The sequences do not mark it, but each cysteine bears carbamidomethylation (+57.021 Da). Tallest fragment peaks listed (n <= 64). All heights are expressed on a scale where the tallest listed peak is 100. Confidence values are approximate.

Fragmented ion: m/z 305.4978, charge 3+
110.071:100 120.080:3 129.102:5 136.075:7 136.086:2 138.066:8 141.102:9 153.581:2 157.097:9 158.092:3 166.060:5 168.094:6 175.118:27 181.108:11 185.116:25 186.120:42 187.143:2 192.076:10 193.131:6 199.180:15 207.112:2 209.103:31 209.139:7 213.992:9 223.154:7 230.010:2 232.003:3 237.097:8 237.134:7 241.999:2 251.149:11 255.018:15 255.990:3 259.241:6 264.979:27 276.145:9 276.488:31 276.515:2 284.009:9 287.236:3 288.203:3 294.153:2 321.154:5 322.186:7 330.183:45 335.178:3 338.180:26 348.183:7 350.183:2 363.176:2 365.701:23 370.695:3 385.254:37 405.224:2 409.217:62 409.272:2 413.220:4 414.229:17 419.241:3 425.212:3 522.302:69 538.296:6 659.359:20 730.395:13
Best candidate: SPAHLAYR, high
Modified residues: none
Formula: C41H63N13O11
Monoisotopic mass: 913.4770 Da
Precursor mass error: -5.9 ppm
From protein: Acetyl-coenzyme A thioesterase (ACOT12, Q8WYK0)
Species: Homo sapiens
Measured neutral mass: 913.472 Da
Residues whose order the peaks leave open: none
Matched peaks: 110.07 (immonium H) | 136.08 (immonium Y) | 157.10 (a2) | 158.09 (y1-17) | 175.12 (y1) | 181.11 (internal AH-28) | 209.10 (internal AH) | 223.15 (internal HL-28) | 251.15 (internal HL) | 276.49 (y7^3) | 321.15 (y2-17) | 322.19 (internal AHL) | 330.18 (y5^2) | 338.18 (y2) | 365.70 (y6^2) | 409.22 (y3) | 414.23 (y7^2) | 419.24 (internal PAHL) | 522.30 (y4) | 659.36 (y5) | 730.40 (y6)

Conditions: The specimen is from Homo sapiens. The peptide ions were fragmented by HCD.